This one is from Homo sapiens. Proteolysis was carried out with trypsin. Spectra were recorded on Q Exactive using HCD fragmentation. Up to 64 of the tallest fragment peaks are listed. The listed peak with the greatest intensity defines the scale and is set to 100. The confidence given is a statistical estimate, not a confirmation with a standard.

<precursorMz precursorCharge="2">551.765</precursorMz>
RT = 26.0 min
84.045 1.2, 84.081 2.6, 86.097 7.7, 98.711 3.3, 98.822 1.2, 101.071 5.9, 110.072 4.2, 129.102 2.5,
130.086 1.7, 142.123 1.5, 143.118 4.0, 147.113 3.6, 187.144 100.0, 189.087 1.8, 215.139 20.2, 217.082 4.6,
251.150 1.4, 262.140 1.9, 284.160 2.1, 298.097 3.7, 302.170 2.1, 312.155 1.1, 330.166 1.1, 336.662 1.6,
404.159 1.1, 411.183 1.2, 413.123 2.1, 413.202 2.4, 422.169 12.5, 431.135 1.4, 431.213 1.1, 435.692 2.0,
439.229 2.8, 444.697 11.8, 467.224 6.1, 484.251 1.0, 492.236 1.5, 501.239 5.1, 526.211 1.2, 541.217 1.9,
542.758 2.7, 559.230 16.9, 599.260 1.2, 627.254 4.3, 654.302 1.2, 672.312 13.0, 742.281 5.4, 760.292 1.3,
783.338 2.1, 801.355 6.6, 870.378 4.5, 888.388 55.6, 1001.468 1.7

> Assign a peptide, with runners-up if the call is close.
1. TLSELHC(cam)DK (confidence 0.99)

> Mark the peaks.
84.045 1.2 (immonium E-18), 84.081 2.6 (immonium K-17), 86.097 7.7 (immonium L/I), 98.711 3.3 (n/a), 98.822 1.2 (n/a), 101.071 5.9 (n/a), 110.072 4.2 (immonium H), 129.102 2.5 (y1-18),
130.086 1.7 (y1-17), 142.123 1.5 (n/a), 143.118 4.0 (n/a), 147.113 3.6 (y1), 187.144 100.0 (a2), 189.087 1.8 (SE-28 internal), 215.139 20.2 (b2), 217.082 4.6 (SE internal),
251.150 1.4 (LH internal), 262.140 1.9 (y2), 284.160 2.1 (b3-18), 298.097 3.7 (HC(cam) internal), 302.170 2.1 (b3), 312.155 1.1 (LSE-18 internal), 330.166 1.1 (LSE internal), 336.662 1.6 (y5^2),
404.159 1.1 (y3-18), 411.183 1.2 (LHC(cam) internal), 413.123 2.1 (HC(cam)D internal), 413.202 2.4 (b4-18), 422.169 12.5 (y3), 431.135 1.4 (n/a), 431.213 1.1 (b4), 435.692 2.0 (y7-18^2),
439.229 2.8 (n/a), 444.697 11.8 (y7^2), 467.224 6.1 (SELH internal), 484.251 1.0 (n/a), 492.236 1.5 (y8-18^2), 501.239 5.1 (y8^2), 526.211 1.2 (LHC(cam)D internal), 541.217 1.9 (y4-18),
542.758 2.7 (precursor-18^2), 559.230 16.9 (y4), 599.260 1.2 (n/a), 627.254 4.3 (n/a), 654.302 1.2 (y5-18), 672.312 13.0 (y5), 742.281 5.4 (n/a), 760.292 1.3 (n/a),
783.338 2.1 (y6-18), 801.355 6.6 (y6), 870.378 4.5 (y7-18), 888.388 55.6 (y7), 1001.468 1.7 (y8)

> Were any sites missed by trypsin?
No missed cleavages.

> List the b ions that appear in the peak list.
b2, b3 and b4.